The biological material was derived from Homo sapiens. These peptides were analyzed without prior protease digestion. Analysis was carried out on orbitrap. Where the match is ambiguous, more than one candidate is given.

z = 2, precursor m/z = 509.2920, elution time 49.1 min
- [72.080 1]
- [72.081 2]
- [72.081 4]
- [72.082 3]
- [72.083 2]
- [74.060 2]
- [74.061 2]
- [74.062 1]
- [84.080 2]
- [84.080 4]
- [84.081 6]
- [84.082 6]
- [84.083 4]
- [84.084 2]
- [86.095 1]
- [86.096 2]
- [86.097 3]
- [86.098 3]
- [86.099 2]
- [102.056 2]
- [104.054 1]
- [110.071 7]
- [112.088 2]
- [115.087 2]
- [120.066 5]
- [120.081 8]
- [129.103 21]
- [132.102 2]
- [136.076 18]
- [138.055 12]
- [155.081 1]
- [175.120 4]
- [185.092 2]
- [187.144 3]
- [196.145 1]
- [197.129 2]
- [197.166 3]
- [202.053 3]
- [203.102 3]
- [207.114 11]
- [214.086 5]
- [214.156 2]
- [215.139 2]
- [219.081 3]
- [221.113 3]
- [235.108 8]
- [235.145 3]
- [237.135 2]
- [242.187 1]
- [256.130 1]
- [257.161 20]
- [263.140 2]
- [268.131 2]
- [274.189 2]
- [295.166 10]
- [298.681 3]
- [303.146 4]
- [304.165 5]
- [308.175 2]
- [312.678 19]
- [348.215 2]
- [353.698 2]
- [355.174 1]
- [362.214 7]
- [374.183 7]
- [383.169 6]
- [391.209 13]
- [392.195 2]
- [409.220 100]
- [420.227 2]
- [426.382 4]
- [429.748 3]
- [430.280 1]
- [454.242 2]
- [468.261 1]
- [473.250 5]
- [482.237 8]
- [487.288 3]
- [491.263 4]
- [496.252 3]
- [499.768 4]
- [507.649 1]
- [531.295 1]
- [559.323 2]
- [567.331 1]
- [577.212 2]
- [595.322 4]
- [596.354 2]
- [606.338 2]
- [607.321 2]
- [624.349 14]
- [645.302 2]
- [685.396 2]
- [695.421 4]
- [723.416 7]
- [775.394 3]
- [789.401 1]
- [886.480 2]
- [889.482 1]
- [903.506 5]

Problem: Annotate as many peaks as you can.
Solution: 312.678 (b6²⁺), 136.076 (Y immonium), 624.349 (b6), 295.166 (y2), 362.214 (b7²⁺), 723.416 (b7), 110.071 (H immonium), 383.169 (int. SSAH), 84.081 (K-NH3 immonium), 304.165 (b6-NH3²⁺), 695.421 (a7), 235.145 (b5-H2O²⁺), 487.288 (b5), 72.081 (V immonium), 886.480 (b8), 86.096 (L/I immonium), 596.354 (a6), 132.102 (y1), 607.321 (b6-NH3), 353.698 (b7-NH3²⁺), 308.175 (int. AHV), 606.338 (b6-H2O), 531.295 (y4), 242.187 (b2), 889.482 (y8)

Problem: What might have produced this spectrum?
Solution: KLSSAHVYL
Confidence: confident, 99%

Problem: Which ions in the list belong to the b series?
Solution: b2, b5, b6, b7 and b8.

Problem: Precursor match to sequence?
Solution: The m/z calculates to 509.2900, so the error is +3.9 ppm.

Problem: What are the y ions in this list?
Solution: y1, y2, y4 and y8.